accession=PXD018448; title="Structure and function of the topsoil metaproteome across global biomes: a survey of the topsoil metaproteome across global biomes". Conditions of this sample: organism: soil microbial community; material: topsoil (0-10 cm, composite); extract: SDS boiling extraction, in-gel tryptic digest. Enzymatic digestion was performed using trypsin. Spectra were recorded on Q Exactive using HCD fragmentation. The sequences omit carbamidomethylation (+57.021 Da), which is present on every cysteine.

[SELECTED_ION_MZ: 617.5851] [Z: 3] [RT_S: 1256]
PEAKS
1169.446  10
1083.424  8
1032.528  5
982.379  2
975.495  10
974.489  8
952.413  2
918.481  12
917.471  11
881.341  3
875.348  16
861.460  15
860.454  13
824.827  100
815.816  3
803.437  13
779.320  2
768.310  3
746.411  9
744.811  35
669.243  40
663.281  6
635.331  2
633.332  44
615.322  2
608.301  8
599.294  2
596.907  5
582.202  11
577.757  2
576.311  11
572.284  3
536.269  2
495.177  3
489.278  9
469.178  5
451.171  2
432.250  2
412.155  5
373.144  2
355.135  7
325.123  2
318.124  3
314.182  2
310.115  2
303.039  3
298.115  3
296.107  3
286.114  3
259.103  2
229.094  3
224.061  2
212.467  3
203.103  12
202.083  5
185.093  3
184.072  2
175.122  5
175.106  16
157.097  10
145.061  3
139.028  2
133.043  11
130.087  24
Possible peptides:
1. TTCYRPSCGVSSCCR (prob. 0.99)
Mods: only the fixed ones; Monoisotopic mass: 1849.7328 Da; Precursor error: +0.4 ppm; Matched intensity: 51%; Bonds covered: 10 of 14; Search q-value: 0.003
Ion assignments:
y(1)	175.122
y(3)	495.177
y(4)	582.202
y(5)	669.243
y(6)	768.310
y(10)	1169.446
y(11)++	663.281
y(12)++	744.811
y(13)++	824.827
y(14)++	875.348
b(2)	203.103
b(9)	1083.424
y(2)-NH3	318.124
y(13)-H2O++	815.816
b(2)-H2O	185.093
a(2)	175.106
int(GV)	157.097
imm C(cam)	133.043